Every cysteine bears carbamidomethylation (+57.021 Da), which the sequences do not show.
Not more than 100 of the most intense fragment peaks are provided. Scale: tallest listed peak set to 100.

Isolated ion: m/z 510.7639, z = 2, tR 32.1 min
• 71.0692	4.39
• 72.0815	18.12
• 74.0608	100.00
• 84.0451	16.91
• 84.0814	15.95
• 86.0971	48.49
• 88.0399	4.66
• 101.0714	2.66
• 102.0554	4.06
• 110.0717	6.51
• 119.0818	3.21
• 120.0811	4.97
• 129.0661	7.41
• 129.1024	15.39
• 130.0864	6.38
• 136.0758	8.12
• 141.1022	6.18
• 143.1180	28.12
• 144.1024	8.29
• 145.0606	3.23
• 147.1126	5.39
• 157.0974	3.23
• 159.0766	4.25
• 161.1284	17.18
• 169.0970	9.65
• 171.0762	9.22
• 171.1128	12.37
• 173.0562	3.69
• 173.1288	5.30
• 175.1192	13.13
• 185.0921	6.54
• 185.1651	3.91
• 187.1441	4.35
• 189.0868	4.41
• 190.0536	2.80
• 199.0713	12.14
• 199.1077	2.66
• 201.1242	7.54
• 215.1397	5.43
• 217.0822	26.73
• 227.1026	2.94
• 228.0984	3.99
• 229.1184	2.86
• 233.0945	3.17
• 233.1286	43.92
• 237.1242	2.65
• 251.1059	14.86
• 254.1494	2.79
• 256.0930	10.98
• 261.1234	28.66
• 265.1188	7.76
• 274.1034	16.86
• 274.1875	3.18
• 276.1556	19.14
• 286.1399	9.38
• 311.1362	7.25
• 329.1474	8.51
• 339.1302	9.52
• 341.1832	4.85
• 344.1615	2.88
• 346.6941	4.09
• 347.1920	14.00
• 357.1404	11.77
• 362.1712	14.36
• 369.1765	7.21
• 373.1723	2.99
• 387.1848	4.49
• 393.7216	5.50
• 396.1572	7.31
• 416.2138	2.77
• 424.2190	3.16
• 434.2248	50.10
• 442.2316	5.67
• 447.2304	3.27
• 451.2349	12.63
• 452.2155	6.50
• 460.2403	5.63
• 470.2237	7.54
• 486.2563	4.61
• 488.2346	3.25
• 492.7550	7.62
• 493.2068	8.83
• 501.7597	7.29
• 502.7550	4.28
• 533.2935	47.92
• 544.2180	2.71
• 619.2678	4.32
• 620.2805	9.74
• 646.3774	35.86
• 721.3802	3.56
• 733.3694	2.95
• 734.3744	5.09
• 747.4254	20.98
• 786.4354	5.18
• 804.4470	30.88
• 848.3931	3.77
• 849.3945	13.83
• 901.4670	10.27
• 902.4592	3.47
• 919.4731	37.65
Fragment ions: no assignments
Call: not identified

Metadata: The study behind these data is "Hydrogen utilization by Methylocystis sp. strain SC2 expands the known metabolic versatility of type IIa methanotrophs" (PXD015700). The sample derives from Methylocystis hydrogenophila. Conditions of this sample: strain: SC2; material: cells. The proteins had been digested by trypsin. For these measurements the instrument was Q Exactive.